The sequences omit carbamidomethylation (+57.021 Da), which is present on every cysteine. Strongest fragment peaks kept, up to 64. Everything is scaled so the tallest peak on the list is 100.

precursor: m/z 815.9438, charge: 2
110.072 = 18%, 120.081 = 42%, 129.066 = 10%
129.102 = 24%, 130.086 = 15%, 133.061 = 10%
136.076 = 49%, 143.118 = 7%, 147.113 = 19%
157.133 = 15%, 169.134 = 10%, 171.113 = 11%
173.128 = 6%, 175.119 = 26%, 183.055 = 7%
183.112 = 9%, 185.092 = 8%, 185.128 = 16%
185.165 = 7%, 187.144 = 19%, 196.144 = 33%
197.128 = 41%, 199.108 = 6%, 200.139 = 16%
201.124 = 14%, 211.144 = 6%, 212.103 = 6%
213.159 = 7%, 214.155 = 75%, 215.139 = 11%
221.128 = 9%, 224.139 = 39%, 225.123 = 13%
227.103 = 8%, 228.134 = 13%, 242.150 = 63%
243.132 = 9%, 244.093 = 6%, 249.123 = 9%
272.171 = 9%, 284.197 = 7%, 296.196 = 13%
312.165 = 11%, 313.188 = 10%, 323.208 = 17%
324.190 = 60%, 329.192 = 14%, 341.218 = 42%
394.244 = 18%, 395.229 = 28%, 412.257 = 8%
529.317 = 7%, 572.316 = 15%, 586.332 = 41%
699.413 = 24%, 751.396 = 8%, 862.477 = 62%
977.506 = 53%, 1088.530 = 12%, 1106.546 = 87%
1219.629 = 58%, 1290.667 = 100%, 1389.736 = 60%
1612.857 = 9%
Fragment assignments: 175.119 [y_1 +R], 272.171 [y_2 +P], 329.192 [y_3 +G], 586.332 [y_6 +GSL], 699.413 [y_7 +L], 862.477 [y_8 +Y], 977.506 [y_9 +D], 1106.546 [y_10 +E], 1219.629 [y_11 +L], 1290.667 [y_12 +A], 1389.736 [y_13 +V], 242.150 [b_2 +QL], 341.218 [b_3 +V], 412.257 [b_4 +A], 312.165 [y_3-NH3], 1088.530 [y_10-H2O], 224.139 [b_2-H2O], 225.123 [b_2-NH3], 323.208 [b_3-H2O], 324.190 [b_3-NH3], 394.244 [b_4-H2O], 395.229 [b_4-NH3], 751.396 [b_7-H2O], 214.155 [a_2], 143.118 [internal-VA-CO], 157.133 [internal-AL-CO], 171.113 [internal-VA], 173.128 [internal-SL-CO], 183.112 [internal-SL-H2O], 185.128 [internal-AL], 185.165 [internal-LV-CO], 201.124 [internal-SL], 213.159 [internal-LV], 215.139 [internal-LE-CO], 243.132 [internal-LE], 284.197 [internal-LVA], 136.076 [Imm-Y]
Shortlist:
1. QLVALEDYLGSLGPR | confident, 99%
Intensity explained: 74%
Cleavages seen: 11 of 14
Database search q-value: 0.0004
Stretches of unproven order: Q1-L2, G10-L12

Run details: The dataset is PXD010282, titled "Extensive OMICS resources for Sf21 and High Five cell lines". Species listed for the study: Spodoptera frugiperda and Trichoplusia ni. Sample details: strain: Sf21; material: cells; extract: tryptic peptides, high pH reversed-phase prefractionated; method: MaxQuant Andromeda peak list, HCD FTMS. The protease here was trypsin. Note that fragments of known charge are reported as if singly charged.